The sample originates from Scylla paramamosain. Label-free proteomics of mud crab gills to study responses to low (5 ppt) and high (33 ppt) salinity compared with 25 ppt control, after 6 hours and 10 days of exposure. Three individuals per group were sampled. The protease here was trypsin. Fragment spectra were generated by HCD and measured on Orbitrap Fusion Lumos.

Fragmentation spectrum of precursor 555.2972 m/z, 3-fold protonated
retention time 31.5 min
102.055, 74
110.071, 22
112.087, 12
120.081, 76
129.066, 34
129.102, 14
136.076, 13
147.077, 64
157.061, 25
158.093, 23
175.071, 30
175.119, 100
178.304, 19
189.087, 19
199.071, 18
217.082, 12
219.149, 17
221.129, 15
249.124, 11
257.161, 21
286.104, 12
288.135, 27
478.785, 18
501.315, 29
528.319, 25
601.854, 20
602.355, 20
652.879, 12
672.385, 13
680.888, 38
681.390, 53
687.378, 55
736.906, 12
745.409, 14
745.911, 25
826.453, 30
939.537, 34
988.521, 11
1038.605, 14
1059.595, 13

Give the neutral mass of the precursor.
1662.870 Da, obtained as 3 × (m/z − 1.00728).

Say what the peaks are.
175.12 [y1 +R], 501.32 [y5], 687.38 [y7 +GE], 478.79 [y9++ +IR], 528.32 [y10++ +V], 601.85 [y11++ +F], 680.89 [y13++ +GT], 745.41 [y14++ +E], 175.07 [b2 +SS], 158.09 [y1-NH3], 257.16 [y2-NH3], 826.45 [y8-NH3], 939.54 [y9-NH3], 1038.61 [y10-NH3], 157.06 [b2-H2O], 286.10 [b3-H2O], 147.08 [a2], 129.07 [internal-GA], 189.09 [internal-SE-CO], 199.07 [internal-SE-H2O], 217.08 [internal-SE], 221.13 [internal-TF-CO], 249.12 [internal-TF], 102.06 [E immonium], 112.09 [R-NH3 immonium], 120.08 [F immonium], 602.36 [y11++ iso1], 681.39 [y13++ iso1], 745.91 [y14++ iso1]

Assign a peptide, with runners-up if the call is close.
SSEGTFVIRGEGAVVR (very strong)